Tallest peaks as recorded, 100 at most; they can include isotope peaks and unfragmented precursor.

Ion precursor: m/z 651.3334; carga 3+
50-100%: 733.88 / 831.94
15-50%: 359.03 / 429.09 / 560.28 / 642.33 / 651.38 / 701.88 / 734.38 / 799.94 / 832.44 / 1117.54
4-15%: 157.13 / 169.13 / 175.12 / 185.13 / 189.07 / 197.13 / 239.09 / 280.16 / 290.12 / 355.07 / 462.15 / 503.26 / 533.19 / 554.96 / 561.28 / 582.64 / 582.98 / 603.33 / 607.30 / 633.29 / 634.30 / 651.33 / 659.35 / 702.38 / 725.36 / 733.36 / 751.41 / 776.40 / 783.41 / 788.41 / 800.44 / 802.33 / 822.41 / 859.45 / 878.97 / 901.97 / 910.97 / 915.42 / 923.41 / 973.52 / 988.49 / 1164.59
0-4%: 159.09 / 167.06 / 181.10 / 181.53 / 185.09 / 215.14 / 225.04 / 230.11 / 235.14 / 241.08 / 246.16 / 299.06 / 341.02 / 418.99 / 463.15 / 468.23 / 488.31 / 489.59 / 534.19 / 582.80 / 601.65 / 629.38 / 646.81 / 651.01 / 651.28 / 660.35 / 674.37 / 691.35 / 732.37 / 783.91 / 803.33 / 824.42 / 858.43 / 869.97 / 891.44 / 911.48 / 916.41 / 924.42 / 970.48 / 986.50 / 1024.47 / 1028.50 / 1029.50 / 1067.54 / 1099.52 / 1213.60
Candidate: MGTPVPRPPQDM(ox)GQIGVR - 0.98
Calculated mass: 1950.9768 Da
Intensity explained: 44%
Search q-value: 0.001
Protein match: Splicing factor 3B subunit 2 (SF3B2, Q13435)
Position in protein: 199-216
Taxon: Homo sapiens
Peak assignments: y1 = 175.12; y8 = 891.44; y11 = 1213.60; y11^2 = 607.30; y13^2 = 733.88; y14^2 = 783.41; y15^2 = 831.94; y15^3 = 554.96; y17^2 = 910.97; b2 = 189.07; b3 = 290.12; y10-NH3 = 1099.52; y13-CH4SO^2 = 701.88; y13-NH3^2 = 725.36; y14-CH4SO^2 = 751.41; y15-CH4SO^2 = 799.94; y17-CH4SO^2 = 878.97; y17-H2O^2 = 901.97; b5-H2O = 468.23; p^3 = 651.33; y13-CH4SO^2 isotope = 702.38; y13^2 isotope = 734.38; y14^2 isotope = 783.91; y15-CH4SO^2 isotope = 800.44; y15^2 isotope = 832.44; y17^2 isotope = 911.48

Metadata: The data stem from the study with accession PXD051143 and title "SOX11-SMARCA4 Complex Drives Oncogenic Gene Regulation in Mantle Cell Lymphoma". The sample was prepared from Homo sapiens. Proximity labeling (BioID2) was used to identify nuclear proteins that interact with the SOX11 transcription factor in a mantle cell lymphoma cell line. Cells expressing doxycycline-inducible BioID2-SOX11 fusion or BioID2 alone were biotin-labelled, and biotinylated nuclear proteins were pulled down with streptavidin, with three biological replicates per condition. Sample conditions: strain: JVM2; material: nuclear protein extract; genotype: BioID2-SOX11 fusion; treatment: doxycycline 0.1 ug/mL and biotin 50 uM; time: 24 h; extract: streptavidin pull-down of biotinylated proteins. Enzyme used for proteolysis: trypsin. Instrument used: Orbitrap Fusion Lumos. Fragmentation used: HCD.